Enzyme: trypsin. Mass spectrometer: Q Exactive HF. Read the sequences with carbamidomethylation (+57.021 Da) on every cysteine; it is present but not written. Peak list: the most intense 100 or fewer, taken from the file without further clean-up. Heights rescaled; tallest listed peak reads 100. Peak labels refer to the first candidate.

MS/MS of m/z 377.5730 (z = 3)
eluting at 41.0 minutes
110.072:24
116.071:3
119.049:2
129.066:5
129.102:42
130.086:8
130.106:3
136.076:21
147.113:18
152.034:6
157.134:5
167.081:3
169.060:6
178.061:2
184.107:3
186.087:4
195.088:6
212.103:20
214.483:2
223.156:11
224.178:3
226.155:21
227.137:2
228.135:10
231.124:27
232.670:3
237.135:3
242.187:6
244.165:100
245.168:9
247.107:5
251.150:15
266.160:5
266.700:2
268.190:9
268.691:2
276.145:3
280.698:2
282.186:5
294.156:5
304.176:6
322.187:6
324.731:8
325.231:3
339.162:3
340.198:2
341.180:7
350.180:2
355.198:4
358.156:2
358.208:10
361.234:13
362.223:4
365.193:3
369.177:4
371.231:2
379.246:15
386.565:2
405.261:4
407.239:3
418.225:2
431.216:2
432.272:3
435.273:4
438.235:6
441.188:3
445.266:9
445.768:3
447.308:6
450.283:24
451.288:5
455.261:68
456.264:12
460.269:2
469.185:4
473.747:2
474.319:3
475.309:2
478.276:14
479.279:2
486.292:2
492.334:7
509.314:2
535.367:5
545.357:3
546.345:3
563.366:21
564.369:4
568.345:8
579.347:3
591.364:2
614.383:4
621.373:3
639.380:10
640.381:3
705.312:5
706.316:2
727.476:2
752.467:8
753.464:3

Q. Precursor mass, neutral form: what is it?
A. Neutral mass: 1129.697 Da; formula: (m/z − 1.00728) × 3.

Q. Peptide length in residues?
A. A total of 10 residues.

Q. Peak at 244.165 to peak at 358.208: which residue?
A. Taking the difference yields 114.043, in agreement with asparagine (N), residue mass 114.043.

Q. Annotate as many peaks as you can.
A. y1 +K 147.113, y2 +P 244.165, y3 +N 358.208, y4 +P 455.261, y4(2+) 228.135, y5 +I 568.345, y6 +A 639.380, y7 +I 752.467, y8(2+) +H 445.266, y9(2+) +K 509.314, b2 +IK 242.187, b3 +H 379.246, b4 +I 492.334, b5 +A 563.366, b5(2+) 282.186, y1-H2O 129.102, y1-NH3 130.086, y2-H2O 226.155, y2-NH3 227.137, y3-H2O 340.198, y3-NH3 341.180, y4-NH3 438.235, b2-H2O 224.178, b3-H2O 361.234, b3-NH3 362.223, b4-H2O 474.319, b5-H2O 545.357, b5-NH3 546.345, b8-H2O(2+) 435.273, PN-CO internal 184.107, PN internal 212.103, HI-CO internal 223.156, HI internal 251.150, KH internal 266.160, HIA internal 322.187, KHIA internal 450.283, immonium H 110.072, y1-H2O 13C 130.106, y2 13C 245.168, y8(2+) 13C 445.768, KHIA internal 13C 451.288, y4 13C 456.264, b5 13C 564.369, y6 13C 640.381, y7 13C 753.464

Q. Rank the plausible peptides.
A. IKHIAIPNPK [almost certain, 99%]

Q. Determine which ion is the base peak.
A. m/z: 244.165 | Ion: y2 | Description: the last 2 residues (PK), charge 1+

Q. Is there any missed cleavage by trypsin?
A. The sequence shows 1: after K2.

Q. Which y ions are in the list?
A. y1, y2, y3, y4, y5, y6, y7, y8 and y9.

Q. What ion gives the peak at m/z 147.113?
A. The ion y1 accounts for m/z 147.113: the last residue (K), charge 1+.